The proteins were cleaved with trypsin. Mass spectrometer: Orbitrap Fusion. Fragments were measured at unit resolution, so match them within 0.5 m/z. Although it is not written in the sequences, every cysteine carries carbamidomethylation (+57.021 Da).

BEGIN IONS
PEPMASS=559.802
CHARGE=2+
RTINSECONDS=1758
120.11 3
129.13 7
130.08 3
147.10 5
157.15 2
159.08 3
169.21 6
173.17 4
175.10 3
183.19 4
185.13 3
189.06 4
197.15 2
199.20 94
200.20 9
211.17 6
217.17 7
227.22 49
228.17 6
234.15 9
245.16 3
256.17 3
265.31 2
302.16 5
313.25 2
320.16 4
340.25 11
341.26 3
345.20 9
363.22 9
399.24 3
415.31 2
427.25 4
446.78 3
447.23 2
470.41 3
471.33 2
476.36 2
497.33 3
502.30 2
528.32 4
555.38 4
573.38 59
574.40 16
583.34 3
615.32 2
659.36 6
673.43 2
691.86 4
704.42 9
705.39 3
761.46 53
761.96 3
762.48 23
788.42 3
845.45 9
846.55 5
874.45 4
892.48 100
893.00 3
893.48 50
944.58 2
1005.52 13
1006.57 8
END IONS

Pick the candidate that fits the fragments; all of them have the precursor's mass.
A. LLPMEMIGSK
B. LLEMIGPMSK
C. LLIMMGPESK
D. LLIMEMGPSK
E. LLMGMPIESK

Choice E (LLMGMPIESK). Totals of matched b and y ions: 6 for A, 6 for B, 10 for C, 9 for D and 12 for E.

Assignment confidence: near certain, 99%
Ions assigned:
129.13	y1-H2O
147.10	y1
199.20	a2
217.17	y2-NH3
227.22	b2
234.15	y2
340.25	b3-H2O
345.20	y3-H2O
363.22	y3
415.31	b4
446.78	y8(2+)
476.36	y4
528.32	b5-H2O
555.38	y5-H2O
573.38	y5
574.40	y5 isotope
704.42	y6
705.39	y6 isotope
761.46	y7
874.45	y8-H2O
892.48	y8
944.58	a9
1005.52	y9
1006.57	y9 isotope